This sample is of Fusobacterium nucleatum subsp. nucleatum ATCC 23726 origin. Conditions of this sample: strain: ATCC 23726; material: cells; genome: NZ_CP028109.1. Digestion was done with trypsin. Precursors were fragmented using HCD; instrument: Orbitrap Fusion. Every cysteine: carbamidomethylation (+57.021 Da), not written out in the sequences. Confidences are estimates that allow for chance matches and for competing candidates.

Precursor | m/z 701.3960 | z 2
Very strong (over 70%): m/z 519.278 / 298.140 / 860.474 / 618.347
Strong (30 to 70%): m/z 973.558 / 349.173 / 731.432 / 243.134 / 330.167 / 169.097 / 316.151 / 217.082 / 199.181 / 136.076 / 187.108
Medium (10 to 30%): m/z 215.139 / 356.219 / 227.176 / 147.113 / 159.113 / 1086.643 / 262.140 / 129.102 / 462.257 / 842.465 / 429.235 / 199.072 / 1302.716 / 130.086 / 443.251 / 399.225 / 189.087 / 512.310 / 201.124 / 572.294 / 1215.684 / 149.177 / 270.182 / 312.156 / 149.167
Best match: VSELLEIVGLSDK
ID confidence: secure
Not ruled out: none
Formula: C62H108N14O22
Calculated mass: 1400.7763 Da
Bonds covered: 12 of 12
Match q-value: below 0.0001
Protein: Methionine import ATP-binding protein MetN (metN, Q8RFN2)
Protein's organism: Fusobacterium nucleatum
Precursor neutral mass: 1400.777 Da
Order not fixed by the main ion series: none
Assigned peaks:
y5 519.278
b3-H2O 298.140
y8 860.474
y6 618.347
y9 973.558
y3 349.173
y7 731.432
int. EL 243.134
int. SEL 330.167
b2-H2O 169.097
b3 316.151
int. SE 217.082
int. LL-CO 199.181
b2 187.108
int. EL-CO 215.139
int. ELL 356.219
int. LL 227.176
y1 147.113
a2 159.113
y10 1086.643
y2 262.140
y1-H2O 129.102
y4 462.257
y8-H2O 842.465
b4 429.235
int. SE-H2O 199.072
y12 1302.716
y1-NH3 130.086
int. SELL 443.251
int. EIVG 399.225
int. SE-CO 189.087
int. LS 201.124
y11 1215.684
int. IVG 270.182
int. SEL-H2O 312.156